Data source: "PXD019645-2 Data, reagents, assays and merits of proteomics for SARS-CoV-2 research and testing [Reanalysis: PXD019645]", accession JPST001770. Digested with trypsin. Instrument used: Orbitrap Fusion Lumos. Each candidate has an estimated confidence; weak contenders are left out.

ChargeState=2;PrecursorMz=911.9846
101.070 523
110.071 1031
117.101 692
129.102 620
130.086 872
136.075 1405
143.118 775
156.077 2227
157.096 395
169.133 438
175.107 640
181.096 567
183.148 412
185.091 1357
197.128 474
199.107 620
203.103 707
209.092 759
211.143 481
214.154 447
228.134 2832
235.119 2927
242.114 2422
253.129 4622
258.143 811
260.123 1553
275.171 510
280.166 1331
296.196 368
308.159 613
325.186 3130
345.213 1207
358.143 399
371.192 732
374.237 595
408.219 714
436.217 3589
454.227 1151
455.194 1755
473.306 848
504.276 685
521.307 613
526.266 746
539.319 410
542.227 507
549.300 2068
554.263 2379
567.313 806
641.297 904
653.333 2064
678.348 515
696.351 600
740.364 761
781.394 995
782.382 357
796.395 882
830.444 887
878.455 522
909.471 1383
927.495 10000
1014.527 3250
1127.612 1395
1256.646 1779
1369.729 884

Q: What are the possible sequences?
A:
#1 EPVQIELSPPMEVVQK (prob. 0.99)

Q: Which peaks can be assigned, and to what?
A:
mz,ion
101.07,Imm-Q
129.10,y1-H2O
130.09,y1-NH3
157.10,int SP-CO
169.13,int PV-CO
185.09,int SP
197.13,int PV
199.11,a2
209.09,b2-H2O
228.13,int VQ
258.14,y2-NH3
275.17,y2
308.16,b3-H2O
325.19,int PVQ
358.14,int PME
371.19,int QIE
374.24,y3
436.22,b4-H2O
454.23,b4
455.19,int PPME
473.31,y4
539.32,a5
549.30,b5-H2O
554.26,int PPMEV
567.31,b5
653.33,int PPMEVV
678.35,b6-H2O
696.35,b6
830.44,y7
878.46,b8-H2O
909.47,y8-H2O
927.50,y8
1014.53,y9
1127.61,y10
1256.65,y11
1369.73,y12

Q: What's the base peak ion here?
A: Ion y8 is the peak at m/z 927.495: the last 8 residues (PPMEVVQK), charge 1+.

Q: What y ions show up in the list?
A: y2, y3, y4, y7, y8, y9, y10, y11 and y12.